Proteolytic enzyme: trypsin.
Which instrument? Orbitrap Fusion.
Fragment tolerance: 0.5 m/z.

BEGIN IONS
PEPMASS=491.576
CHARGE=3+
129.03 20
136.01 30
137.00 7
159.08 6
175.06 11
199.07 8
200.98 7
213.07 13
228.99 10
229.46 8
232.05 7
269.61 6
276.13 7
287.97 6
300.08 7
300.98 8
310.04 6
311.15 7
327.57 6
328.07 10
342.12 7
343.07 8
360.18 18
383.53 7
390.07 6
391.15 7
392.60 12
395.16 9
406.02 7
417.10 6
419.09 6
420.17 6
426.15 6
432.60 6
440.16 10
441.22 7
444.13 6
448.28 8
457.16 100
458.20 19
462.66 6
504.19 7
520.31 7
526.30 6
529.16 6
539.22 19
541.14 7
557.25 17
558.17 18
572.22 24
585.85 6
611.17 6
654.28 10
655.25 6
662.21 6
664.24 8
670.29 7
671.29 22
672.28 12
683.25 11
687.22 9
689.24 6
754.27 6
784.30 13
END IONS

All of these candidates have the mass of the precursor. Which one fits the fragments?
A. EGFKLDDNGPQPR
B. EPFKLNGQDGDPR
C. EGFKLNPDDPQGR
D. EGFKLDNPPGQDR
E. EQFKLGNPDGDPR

Result: C, EGFKLNPDDPQGR.

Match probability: 99%
What each peak is: 457.16 is y4, 572.22 is y5, 671.29 is b6-H2O, 458.20 is y4 isotope, 360.18 is y3, 558.17 is b5-NH3, 557.25 is b10^2+ or b5-H2O, 784.30 is y7, 392.60 is y7^2+, 175.06 is y1, 440.16 is y4-NH3, 228.99 is y4^2+, 687.22 is y6, 343.07 is y3-NH3, 342.12 is y3-H2O, 232.05 is y2, 689.24 is b6, 444.13 is b4-H2O, 159.08 is a2